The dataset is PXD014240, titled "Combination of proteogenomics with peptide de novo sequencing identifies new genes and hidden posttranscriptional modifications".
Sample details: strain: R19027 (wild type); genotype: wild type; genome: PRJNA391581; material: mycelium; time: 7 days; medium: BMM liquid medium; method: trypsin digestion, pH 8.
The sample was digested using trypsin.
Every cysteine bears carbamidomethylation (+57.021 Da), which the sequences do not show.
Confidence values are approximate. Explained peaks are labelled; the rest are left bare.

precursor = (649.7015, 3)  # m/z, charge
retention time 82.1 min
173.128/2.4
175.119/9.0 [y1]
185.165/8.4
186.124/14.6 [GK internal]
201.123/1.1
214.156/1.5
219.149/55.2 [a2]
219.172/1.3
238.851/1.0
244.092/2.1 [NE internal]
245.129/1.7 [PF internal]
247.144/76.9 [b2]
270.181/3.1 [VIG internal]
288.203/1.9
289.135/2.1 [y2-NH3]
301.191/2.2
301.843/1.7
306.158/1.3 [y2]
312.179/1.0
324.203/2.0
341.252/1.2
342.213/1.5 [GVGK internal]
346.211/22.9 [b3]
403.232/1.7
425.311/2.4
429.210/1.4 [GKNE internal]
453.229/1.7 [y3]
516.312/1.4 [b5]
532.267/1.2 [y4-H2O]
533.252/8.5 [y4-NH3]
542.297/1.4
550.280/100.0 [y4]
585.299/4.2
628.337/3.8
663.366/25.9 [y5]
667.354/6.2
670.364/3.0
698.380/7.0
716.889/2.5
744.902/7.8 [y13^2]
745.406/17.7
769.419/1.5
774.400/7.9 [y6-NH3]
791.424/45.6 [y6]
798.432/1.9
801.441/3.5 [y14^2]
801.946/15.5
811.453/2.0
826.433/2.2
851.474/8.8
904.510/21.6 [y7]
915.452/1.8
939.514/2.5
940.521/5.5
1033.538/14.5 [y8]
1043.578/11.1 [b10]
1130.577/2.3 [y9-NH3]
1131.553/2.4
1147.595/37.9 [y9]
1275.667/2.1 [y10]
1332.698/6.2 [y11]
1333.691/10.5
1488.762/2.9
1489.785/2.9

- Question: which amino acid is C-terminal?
  Arginine (R).

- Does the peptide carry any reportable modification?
  No modifications to list.

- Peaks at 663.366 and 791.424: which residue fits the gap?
  The peaks are 128.058 apart, matching glutamine (Q) with residue mass 128.059.

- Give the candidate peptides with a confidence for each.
  VFVIGVGKNEIQIPFMR
Chance of being right: 99%
Other candidates: none in contention

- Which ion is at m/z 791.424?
  The ion y6 gives the peak at m/z 791.424; it corresponds to the last 6 residues (QIPFMR), charge 1+.